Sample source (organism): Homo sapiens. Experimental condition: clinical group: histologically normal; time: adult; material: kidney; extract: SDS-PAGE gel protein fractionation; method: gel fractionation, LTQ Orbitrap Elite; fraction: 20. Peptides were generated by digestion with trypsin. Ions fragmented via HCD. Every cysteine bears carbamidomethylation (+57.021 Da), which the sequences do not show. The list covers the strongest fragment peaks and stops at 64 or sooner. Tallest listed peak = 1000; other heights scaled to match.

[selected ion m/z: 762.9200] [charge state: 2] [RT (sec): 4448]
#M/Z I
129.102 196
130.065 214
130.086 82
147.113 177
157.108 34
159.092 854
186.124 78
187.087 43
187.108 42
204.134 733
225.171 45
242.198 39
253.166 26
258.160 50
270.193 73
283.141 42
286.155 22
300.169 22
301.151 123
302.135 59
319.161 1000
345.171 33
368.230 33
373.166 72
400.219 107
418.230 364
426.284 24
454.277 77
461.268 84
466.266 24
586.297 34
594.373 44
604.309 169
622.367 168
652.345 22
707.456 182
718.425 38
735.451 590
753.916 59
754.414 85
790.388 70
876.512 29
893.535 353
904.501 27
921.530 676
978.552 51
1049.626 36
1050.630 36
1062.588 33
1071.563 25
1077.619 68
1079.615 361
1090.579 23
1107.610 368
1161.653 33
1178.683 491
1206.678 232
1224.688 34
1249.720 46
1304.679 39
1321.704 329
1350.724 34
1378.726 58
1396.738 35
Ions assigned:
ion	m/z
y3	319.161
imm(W)	159.092
y2	204.134
b8	921.530
b7	735.451
a10	1178.683
b9	1107.610
y4	418.230
a9	1079.615
a8	893.535
b11	1321.704
b10	1206.678
y1-H2O	129.102
a7	707.456
y1	147.113
y5	604.309
b6	622.367
y3-H2O	301.151
y4-H2O	400.219
parent-H2O++ iso1	754.414
b8++	461.268
y1-NH3	130.086
y2-H2O	186.124
b4	454.277
b2	270.193
internal-WW	373.166
y6	790.388
y3-NH3	302.135
parent-H2O++	753.916
b12	1378.726
internal-WV-CO	258.160
a6	594.373
y2-NH3	187.108
b11-NH3	1304.679
a2	242.198
b7-NH3	718.425
y12-H2O	1350.724
b7++	368.230
internal-WW-CO	345.171
b8-NH3	904.501
b2-NH3	253.166
y9	1071.563
internal-PSPAL	466.266
a4	426.284
b9-NH3	1090.579
b11-H2O++	652.345
internal-LW	300.169
internal-WV	286.155
Proposed sequence: RLPSPALWWVN[+0.9840]GK (confidence 0.99)
Mass error: +0.4 ppm | Measured neutral mass: 1523.825 Da | Order taken from the database: R1-L2, P3-S4, P5-A6